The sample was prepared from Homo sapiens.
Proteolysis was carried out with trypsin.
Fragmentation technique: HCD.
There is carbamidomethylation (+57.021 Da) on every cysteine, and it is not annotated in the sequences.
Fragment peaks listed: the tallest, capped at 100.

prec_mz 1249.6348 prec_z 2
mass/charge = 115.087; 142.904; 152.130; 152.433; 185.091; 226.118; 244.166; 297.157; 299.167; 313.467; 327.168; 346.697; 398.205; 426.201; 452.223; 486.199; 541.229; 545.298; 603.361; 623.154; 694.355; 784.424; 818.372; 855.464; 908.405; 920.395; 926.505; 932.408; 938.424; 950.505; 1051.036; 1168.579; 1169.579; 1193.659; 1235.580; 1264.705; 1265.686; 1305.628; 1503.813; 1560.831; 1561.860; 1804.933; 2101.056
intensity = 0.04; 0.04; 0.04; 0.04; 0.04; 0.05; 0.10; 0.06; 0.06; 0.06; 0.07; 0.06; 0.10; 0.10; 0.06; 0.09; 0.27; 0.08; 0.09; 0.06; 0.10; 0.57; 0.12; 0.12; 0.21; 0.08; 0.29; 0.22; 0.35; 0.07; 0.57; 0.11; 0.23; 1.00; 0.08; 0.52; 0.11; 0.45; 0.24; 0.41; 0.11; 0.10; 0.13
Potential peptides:
  PSAAAPQAEN(deam)GPAAAPAVAAPAATEAPK | 0.90
Mods: deamidation on N10 | Chemical formula: C108H172N30O38 | Monoisotopic mass: 2497.2449 Da | Protein: Spliceosome associated factor 3, U4/U6 recycling protein (SART3, Q15020) | Species: Homo sapiens | Measured neutral mass: 2497.255 Da | Stretches of unproven order: P1-S2, P6-A8, E9-N10, P12-A14, P16-V18, P21-A23, T24-A26, P27-K28
Assigned peaks: b2 = 185.091; int. PQ = 226.118; y2 = 244.166; int. APQ = 297.157; b4 = 327.168; b5 = 398.205; int. PQAE = 426.201; int. PQAEN(deam) = 541.229; y5 = 545.298; b8 = 694.355; y8 = 784.424; y9 = 855.464; b10-H2O = 920.395; y10 = 926.505; b10 = 938.424; y23++ = 1051.036; y13 = 1193.659; y14 = 1264.705; b15 = 1305.628; y17 = 1503.813; y18 = 1560.831; y20 = 1804.933; y23 = 2101.056